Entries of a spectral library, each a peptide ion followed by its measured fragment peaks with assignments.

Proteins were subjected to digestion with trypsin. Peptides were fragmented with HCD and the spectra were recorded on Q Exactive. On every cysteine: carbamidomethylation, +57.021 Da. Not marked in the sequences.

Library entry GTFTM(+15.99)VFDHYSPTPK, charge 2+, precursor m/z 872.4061
120.081 = 63 F immonium
129.102 = 24 y1-H2O+
130.086 = 7 y1-NH3+
131.082 = 3 a2+
136.076 = 6 Y immonium
141.066 = 3 b2-H2O+
147.113 = 18 y1+
159.076 = 8 b2+
171.113 = 3 internal PT-CO
175.119 = 4
176.107 = 4
181.097 = 4 internal PT-H2O
185.092 = 3 internal SP
199.108 = 4 internal PT
214.053 = 5
219.116 = 5
221.128 = 10 internal TF-CO
226.155 = 23 y2-H2O+
231.080 = 3 internal TM(+15.99)-H2O
231.112 = 5 internal TF-H2O
244.165 = 100 y2+
249.090 = 8 internal TM(+15.99)
249.123 = 8 internal TF
253.093 = 3 internal DH
260.139 = 3
288.134 = 21 b3-H2O+
301.129 = 6 internal HY
306.145 = 3 b3+
314.151 = 4
345.213 = 6 y3+
348.159 = 5 internal TM(+15.99)V
355.197 = 8
361.188 = 3
371.172 = 3
389.181 = 7 b4-H2O+
398.241 = 3
400.160 = 5 internal FDH
407.192 = 8 b4+
424.255 = 13 y4-H2O+
442.266 = 14 y4+
472.220 = 3
518.208 = 3
529.298 = 23 y5+
536.215 = 6 b5-H2O+
554.228 = 4 b5+
571.288 = 4
589.300 = 3 b6-CH4SO+
650.257 = 4
687.837 = 5
692.360 = 9 y6+
784.868 = 3
811.412 = 3 y7-H2O+
829.418 = 16 y7+
840.407 = 5 parent-CH4SO++
840.903 = 5 parent-CH4SO++ isotope
944.448 = 9 y8+
1052.454 = 3 b9+
1073.506 = 4 y9-H2O+
1091.516 = 27 y9+
1172.571 = 4 y10-H2O+
1190.585 = 11 y10+
1238.547 = 4 b11-CH4SO+
1273.632 = 7
1285.542 = 3
Probability: 0.99

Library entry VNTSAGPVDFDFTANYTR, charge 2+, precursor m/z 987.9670
136.076 = 27 Y immonium
147.113 = 8
155.081 = 20 internal GP
157.097 = 9
159.076 = 9 internal SA
169.097 = 14
169.133 = 35 internal PV-CO
171.076 = 22
175.119 = 33 y1+
186.124 = 10 a2+
188.102 = 8 internal NT-CO
197.092 = 17 b2-NH3+
197.128 = 13 internal PV
198.087 = 17 internal NT-H2O
214.118 = 74 b2+
216.098 = 53 internal NT
226.118 = 10 internal AGP
226.154 = 11
240.134 = 16
242.113 = 24
249.123 = 9 internal FT
254.150 = 14 internal GPV
267.109 = 15
270.144 = 8
276.166 = 17 y2+
285.119 = 16
285.155 = 14
295.104 = 8
297.155 = 23 b3-H2O+
312.155 = 32 internal PVD
315.166 = 32 b3+
325.187 = 10 internal AGPV
338.145 = 10
339.129 = 9
339.166 = 8
356.156 = 31
366.177 = 18
369.176 = 17 internal GPVD
374.167 = 8 internal NTSA
384.187 = 16 b4-H2O+
437.214 = 10
438.195 = 9
439.229 = 19 y3+
455.224 = 17 b5-H2O+
512.245 = 11 b6-H2O+
553.272 = 24 y4+
624.309 = 28 y5+
723.335 = 11 y12++
723.838 = 11 y12++ isotope
725.358 = 36 y6+
872.425 = 79 y7+
1134.521 = 65 y9+
1249.547 = 70 y10+
1348.620 = 9 y11+
1349.619 = 11 y11+ isotope
1445.668 = 68 y12+
1446.672 = 80 y12+ isotope
1485.674 = 11 y13-NH3+
1502.691 = 87 y13+
1503.692 = 100 y13+ isotope
1573.728 = 26 y14+
1574.733 = 42 y14+ isotope
1660.760 = 13 y15+
1661.763 = 16 y15+ isotope
Probability: 0.99

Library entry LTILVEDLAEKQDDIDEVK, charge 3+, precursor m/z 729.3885
152.107 = 20
157.134 = 8
159.092 = 20
169.133 = 32
173.128 = 22
175.119 = 27
183.113 = 9
183.149 = 7
185.128 = 8
185.165 = 25
187.144 = 100 a2+
197.128 = 65 b2-H2O+
199.180 = 40
201.087 = 8
201.123 = 34
213.160 = 18
215.139 = 80 b2+
217.137 = 9
221.128 = 9
225.123 = 8
227.175 = 38
229.118 = 26
235.108 = 41
240.134 = 11
242.150 = 25
245.077 = 24
246.181 = 43 y2+
258.124 = 8
263.102 = 55
304.161 = 16
310.212 = 67 b3-H2O+
328.223 = 22 b3+
340.150 = 10 internal EDL-H2O
344.145 = 26 internal VED
357.211 = 11 y3-H2O+
358.159 = 15 internal EDL
375.223 = 11 y3+
376.187 = 15
413.312 = 7
457.228 = 14 internal LVED
477.241 = 10
490.251 = 15 y4+
530.256 = 8
578.288 = 10
603.335 = 17 y5+
627.309 = 40
679.341 = 11
718.359 = 11 y6+
826.405 = 8
833.388 = 7 y7+
843.383 = 27
873.424 = 23 y15++
927.455 = 9
929.966 = 11 y16++
930.467 = 18 y16++ isotope
943.436 = 9 y8-H2O+
956.468 = 24
961.439 = 9 y8+
986.510 = 14 y17++
1044.449 = 7
1084.524 = 13
1089.541 = 10 y9+
1218.587 = 8 y10+
1289.621 = 12 y11+
Probability: 0.99

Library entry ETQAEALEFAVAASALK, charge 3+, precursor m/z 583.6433
121.084 = 18
129.102 = 42 y1-H2O+
130.065 = 12
130.086 = 27 y1-NH3+
136.076 = 66
143.118 = 28 internal AV-CO
147.113 = 34 y1+
157.134 = 13 internal AL-CO
159.077 = 13 internal AS
159.092 = 23
169.134 = 7
171.113 = 21 internal AV
173.128 = 12
175.119 = 26
185.092 = 6
185.129 = 15 internal AL
185.165 = 26
191.118 = 15 internal FA-CO
197.129 = 15
199.181 = 7
201.087 = 26 internal AE
201.124 = 13 y4-NH3++
212.103 = 28 internal TQ-H2O
213.087 = 13 b2-H2O+
213.160 = 26
215.139 = 14 internal LE-CO
217.137 = 14
219.113 = 18 internal FA
226.119 = 29
227.176 = 7
229.093 = 7
230.113 = 23 internal TQ
235.107 = 7
242.150 = 14 internal AVA
243.134 = 14 internal LE
244.166 = 7
249.123 = 7
249.160 = 14
260.197 = 29 y2+
272.123 = 21 internal AEA
283.140 = 23 internal TQA-H2O
301.151 = 18 internal TQA
311.172 = 7
312.119 = 7
323.134 = 23
331.235 = 12 y3+
341.146 = 45 b3-H2O+
342.130 = 13 b3-NH3+
359.156 = 45 b3+
382.209 = 8
400.219 = 14
412.183 = 27 b4-H2O+
414.234 = 11
418.265 = 30 y4+
489.303 = 49 y5+
541.225 = 22 b5-H2O+
560.340 = 100 y6+
612.263 = 37 b6-H2O+
630.273 = 22 b6+
659.408 = 70 y7+
725.348 = 12 b7-H2O+
730.446 = 39 y8+
872.403 = 7 b8+
877.512 = 24 y9+
Probability: 0.99